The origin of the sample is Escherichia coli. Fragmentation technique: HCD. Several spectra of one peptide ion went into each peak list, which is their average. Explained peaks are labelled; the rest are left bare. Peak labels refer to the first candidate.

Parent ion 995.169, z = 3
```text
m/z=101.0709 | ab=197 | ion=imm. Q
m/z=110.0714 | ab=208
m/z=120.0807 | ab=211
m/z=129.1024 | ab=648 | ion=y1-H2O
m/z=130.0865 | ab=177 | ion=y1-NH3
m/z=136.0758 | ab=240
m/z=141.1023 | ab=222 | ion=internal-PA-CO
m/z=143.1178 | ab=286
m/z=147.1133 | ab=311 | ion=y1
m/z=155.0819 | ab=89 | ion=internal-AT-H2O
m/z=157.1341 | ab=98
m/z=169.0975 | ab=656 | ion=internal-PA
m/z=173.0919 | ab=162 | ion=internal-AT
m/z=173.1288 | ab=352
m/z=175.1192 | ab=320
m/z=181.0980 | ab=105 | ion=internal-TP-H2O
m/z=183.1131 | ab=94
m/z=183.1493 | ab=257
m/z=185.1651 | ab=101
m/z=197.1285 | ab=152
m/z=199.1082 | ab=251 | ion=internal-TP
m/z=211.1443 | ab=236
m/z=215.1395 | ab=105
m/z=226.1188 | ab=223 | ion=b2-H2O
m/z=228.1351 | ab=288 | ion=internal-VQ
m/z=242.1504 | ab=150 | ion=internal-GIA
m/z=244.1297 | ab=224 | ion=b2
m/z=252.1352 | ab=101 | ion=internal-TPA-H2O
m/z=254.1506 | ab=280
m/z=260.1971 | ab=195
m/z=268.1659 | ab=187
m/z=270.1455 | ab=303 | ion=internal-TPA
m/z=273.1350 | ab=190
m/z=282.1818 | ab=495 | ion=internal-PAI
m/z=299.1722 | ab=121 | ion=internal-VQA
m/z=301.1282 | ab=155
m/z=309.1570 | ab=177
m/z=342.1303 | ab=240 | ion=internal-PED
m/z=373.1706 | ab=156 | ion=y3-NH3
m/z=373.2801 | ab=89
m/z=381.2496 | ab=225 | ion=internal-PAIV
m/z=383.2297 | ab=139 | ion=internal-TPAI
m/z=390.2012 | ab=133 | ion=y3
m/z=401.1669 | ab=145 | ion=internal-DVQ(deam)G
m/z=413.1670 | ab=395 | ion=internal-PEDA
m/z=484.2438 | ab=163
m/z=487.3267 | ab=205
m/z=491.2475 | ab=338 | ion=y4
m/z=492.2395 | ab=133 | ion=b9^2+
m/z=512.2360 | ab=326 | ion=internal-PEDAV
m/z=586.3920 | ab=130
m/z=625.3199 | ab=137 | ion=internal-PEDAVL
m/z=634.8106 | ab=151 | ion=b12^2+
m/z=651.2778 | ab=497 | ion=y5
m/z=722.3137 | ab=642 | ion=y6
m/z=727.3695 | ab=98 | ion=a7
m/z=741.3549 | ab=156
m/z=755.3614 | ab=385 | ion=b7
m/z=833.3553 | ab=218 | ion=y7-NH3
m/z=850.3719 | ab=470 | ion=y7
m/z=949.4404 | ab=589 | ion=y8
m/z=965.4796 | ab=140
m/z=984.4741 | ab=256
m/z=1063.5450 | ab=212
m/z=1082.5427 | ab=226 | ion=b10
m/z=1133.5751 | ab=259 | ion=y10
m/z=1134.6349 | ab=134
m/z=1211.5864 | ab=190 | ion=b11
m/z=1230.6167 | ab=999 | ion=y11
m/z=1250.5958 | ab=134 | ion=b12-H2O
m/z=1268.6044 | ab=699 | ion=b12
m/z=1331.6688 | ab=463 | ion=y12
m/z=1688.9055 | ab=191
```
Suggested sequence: DKPEDAVLDVQ(deam)GIATVTPAIVQAC(cam)TQDK - 0.99
Elemental formula: C127H211N33O47S; Explained intensity: 70%; Bonds covered: 16 of 27; Protein: Acid stress chaperone HdeA (hdeA, P0AES9); Organism: Escherichia coli